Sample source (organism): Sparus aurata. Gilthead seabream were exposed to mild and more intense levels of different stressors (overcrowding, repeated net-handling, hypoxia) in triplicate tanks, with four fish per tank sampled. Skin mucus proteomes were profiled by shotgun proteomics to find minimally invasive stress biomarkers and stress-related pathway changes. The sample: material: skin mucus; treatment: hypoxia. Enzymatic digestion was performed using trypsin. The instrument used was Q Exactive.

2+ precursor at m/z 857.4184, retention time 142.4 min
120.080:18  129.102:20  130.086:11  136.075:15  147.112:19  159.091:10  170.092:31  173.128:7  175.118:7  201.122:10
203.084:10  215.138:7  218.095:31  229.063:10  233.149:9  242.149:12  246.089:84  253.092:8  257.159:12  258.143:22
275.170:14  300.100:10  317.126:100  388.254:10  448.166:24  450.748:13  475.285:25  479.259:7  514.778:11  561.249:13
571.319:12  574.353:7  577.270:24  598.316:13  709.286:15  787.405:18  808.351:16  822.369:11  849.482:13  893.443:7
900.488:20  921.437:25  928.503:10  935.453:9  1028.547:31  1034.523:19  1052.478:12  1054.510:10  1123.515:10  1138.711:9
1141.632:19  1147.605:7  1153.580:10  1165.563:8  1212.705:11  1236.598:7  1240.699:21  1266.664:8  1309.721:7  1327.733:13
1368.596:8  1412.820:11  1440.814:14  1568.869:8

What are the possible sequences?
NMAMLVEQQAHDILT
Confidence in the match: very strong, 99%
Could also be: nothing close

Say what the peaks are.
317.126 is b3; 246.089 is b2; 218.095 is a2; 448.166 is b4; 561.249 is b5; 598.316 is y5; 1054.510 is y9; 229.063 is b2-NH3; 300.100 is b3-NH3; 1153.580 is y10; 233.149 is y2; 1368.596 is b12; 1266.664 is y11; 215.138 is y2-H2O; 479.259 is internal-HDIL

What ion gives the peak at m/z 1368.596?
Assignment for m/z 1368.596: b12, i.e. the first 12 residues (NMAMLVEQQAHD), charge 1+.

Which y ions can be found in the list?
y2, y5, y9, y10 and y11.

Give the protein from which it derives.
26S proteasome non-ATPase regulatory subunit 13 (PSMD13, A0A671WLZ0), residues 380 to 394.